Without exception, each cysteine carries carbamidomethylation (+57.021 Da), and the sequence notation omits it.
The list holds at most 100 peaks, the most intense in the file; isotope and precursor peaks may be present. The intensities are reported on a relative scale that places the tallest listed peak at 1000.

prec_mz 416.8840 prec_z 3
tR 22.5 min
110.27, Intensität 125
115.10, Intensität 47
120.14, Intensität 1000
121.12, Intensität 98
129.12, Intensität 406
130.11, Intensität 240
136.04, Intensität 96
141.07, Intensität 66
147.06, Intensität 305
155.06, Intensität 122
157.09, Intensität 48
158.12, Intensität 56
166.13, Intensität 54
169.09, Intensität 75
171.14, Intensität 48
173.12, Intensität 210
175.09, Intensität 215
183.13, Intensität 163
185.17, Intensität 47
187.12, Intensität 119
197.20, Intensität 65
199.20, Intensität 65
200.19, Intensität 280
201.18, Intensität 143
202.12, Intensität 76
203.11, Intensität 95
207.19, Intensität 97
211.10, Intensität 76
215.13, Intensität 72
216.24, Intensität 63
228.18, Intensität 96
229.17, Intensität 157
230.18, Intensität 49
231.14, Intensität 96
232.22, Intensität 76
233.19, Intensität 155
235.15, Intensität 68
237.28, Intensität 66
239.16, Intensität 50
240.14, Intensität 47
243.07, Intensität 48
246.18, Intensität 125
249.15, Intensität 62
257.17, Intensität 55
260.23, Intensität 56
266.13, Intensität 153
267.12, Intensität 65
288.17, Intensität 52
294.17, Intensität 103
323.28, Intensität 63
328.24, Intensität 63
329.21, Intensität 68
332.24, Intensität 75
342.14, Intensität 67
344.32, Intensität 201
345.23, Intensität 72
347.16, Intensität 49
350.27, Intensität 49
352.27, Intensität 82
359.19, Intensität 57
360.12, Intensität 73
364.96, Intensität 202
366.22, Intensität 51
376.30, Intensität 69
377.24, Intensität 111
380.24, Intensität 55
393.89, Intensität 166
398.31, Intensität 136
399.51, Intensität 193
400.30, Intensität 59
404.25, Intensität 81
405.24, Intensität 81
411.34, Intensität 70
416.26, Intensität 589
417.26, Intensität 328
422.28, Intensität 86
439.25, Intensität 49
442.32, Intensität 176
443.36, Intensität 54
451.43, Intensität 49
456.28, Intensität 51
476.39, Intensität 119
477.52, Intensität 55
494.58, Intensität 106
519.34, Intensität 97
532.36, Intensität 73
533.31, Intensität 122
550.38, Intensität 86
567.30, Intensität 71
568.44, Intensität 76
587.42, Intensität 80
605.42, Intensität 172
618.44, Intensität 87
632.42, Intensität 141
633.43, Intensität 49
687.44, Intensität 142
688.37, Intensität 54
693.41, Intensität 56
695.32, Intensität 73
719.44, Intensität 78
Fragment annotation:
- 120.14: Imm-F
- 129.12: y1-H2O
- 147.06: y1
- 344.32: y5^2
- 393.89: y6^2
- 233.19: a2
- 687.44: y5
- 110.27: Imm-H
- 533.31: y4-NH3
- 294.17: y2
- 422.28: y3
- 550.38: y4
- 404.25: y3-H2O
- 688.37: y5 isotope
Assignment: LFSDVHQQFK
Match confidence: 99%
Next best: none
Molecular formula: C58H85N15O16 | Theoretical neutral mass: 1247.6299 Da | Mass error: +0.2 ppm | Matched intensity: 26% | Observed mass: 1247.630 Da | Stretches of unproven order: L1-D4

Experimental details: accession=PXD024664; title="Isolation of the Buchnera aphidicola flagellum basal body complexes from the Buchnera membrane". Material from Buchnera aphidicola str. APS (Acyrthosiphon pisum) was analysed. Sample conditions: strain: APS (symbiont of Acyrthosiphon pisum); material: Buchnera cells isolated from pea aphids; host: Acyrthosiphon pisum line LSR1, 4th instar. Digestion of the proteins employed trypsin. The data come from Orbitrap Fusion. MS2 resolution: low (0.5 m/z tolerance).